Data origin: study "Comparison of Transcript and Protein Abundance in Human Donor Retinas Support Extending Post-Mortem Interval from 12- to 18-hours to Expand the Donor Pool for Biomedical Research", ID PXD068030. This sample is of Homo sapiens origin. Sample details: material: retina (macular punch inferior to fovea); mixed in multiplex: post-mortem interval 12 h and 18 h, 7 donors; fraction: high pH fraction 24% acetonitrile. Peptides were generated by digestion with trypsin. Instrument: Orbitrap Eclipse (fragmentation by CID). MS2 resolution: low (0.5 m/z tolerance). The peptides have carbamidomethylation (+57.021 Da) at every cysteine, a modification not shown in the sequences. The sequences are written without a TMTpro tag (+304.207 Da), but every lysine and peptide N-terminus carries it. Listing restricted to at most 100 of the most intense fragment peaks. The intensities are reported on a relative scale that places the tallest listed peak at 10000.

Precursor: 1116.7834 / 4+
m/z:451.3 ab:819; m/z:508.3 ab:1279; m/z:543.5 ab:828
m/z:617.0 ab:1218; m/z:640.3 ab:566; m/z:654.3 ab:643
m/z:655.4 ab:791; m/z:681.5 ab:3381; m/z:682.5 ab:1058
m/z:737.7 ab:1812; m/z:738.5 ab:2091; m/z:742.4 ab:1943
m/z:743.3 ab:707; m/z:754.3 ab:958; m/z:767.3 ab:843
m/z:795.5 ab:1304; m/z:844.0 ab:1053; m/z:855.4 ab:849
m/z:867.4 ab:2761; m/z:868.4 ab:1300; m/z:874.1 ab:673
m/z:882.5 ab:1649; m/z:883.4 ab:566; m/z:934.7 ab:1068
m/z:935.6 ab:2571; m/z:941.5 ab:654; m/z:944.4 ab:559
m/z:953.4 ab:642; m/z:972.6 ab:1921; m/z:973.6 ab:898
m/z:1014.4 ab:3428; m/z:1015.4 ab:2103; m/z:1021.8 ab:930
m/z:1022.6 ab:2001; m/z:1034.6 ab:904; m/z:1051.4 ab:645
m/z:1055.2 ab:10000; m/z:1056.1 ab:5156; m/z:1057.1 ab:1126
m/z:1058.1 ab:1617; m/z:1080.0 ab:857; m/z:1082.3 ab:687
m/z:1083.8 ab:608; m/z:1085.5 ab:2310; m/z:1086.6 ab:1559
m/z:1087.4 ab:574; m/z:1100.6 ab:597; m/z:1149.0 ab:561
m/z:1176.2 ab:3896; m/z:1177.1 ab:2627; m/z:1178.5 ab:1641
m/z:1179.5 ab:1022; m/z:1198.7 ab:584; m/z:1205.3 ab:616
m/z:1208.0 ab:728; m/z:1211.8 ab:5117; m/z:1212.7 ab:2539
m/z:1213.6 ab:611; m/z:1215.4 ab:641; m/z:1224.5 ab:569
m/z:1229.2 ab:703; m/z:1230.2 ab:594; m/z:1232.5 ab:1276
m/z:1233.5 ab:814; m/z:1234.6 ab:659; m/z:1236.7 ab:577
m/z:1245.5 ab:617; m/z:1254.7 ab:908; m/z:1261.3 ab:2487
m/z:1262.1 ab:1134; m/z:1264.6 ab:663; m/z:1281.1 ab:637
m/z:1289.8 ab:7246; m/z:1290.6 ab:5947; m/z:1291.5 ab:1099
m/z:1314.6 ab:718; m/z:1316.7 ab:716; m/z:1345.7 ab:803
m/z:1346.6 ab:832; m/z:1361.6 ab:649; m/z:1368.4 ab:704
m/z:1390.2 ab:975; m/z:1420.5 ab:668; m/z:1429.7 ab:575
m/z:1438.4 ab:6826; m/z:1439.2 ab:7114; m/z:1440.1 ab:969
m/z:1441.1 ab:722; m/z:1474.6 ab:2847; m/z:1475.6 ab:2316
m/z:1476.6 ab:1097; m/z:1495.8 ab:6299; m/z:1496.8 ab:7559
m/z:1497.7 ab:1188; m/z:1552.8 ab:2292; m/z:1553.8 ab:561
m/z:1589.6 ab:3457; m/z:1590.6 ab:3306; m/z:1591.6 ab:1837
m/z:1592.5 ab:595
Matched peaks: 451.3: y1; 508.3: y2; 655.4: y3; 742.4: y4; 855.4: y5; 1100.6: y7; 1055.2: y15++; 1176.2: y17++; 1211.8: y18++; 1261.3: y19++; 1289.8: y20++; 1346.6: y21++; 1438.4: y23++; 1495.8: y24++; 640.3: b3; 754.3: b4; 867.4: b5; 1014.4: b6; 1085.5: b7; 1232.5: b8; 1361.6: b9; 681.5: b9++; 1474.6: b10; 1589.6: b11; 1178.5: b19++; 743.3: y4 13C; 868.4: b5 13C; 1015.4: b6 13C; 1086.6: b7 13C; 1233.5: b8 13C; 1475.6: b10 13C; 1590.6: b11 13C
Hits:
- GYDNLFAM(+15.99)EIDPSLGVAELPDEFFEEDNMLSM(+15.99)GK | confident, 99%
PTMs: oxidation on M8 and oxidation on M32 | Elemental formula: C185[13C]14H301N39[15N]4O66S3 | Monoisotopic mass: 4463.1032 Da | Error: +0.3 ppm | Explained intensity: 48% | Protein: ATPase GET3 (GET3, O43681) | Protein positions: 96-129 | Species: Homo sapiens | Measured neutral mass: 4463.104 Da